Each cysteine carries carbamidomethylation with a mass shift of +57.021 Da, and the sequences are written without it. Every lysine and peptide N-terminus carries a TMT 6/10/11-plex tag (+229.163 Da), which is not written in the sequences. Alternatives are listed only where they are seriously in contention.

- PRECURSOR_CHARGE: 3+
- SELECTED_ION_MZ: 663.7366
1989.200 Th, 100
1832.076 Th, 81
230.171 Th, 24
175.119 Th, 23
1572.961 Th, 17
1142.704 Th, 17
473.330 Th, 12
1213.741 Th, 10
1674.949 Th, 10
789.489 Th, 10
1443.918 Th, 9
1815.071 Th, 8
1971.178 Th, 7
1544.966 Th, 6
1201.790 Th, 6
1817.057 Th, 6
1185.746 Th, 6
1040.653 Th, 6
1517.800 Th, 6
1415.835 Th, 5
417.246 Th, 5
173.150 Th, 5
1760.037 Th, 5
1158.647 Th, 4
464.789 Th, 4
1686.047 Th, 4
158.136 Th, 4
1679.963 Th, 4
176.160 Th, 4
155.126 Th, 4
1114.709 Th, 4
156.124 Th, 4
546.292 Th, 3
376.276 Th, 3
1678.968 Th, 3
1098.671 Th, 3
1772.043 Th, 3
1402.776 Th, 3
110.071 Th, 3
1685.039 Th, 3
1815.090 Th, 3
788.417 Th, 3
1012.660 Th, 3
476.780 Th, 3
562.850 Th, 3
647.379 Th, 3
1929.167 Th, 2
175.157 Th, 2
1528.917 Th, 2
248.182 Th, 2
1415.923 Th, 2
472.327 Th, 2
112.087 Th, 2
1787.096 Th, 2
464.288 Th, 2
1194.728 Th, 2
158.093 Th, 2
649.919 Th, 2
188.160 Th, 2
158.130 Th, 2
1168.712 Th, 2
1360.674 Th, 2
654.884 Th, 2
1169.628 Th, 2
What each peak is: 175.119 = y1, 417.246 = y3, 546.292 = y4, 788.417 = y6, 1402.776 = y9, 1201.790 = b4, 1443.918 = b6, 1572.961 = b7, 1686.047 = b8, 1815.090 = b9, 158.093 = y1-NH3, 1415.923 = a6, 1544.966 = a7, 1787.096 = a9, 1989.200 = precursor, 112.087 = immonium R-NH3, 230.171 = whole tag
Best match: KQKELEELER
Probability: 99%
Mods: only the fixed ones
Monoisotopic mass: 1988.1875 Da
Error: +0.2 ppm
Explained intensity: 43%
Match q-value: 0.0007
Observed mass: 1988.188 Da
Order not fixed by the main ion series: Q2-E4, L5-E6

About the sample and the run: The biological material was derived from Homo sapiens. The sample: strain: iPSC line with NKX2-1 GFP and SFTPC tdTomato reporters; material: iPSC-derived alveolar epithelial type 2 cells; genotype: doxycycline-inducible KRAS G12D in AAVS1; extract: whole proteome; tmt mix: doxycycline vs vehicle. The digestion used trypsin. Run on Q Exactive HF-X. Where isotope peaks gave a fragment's charge, it was converted to its singly charged m/z.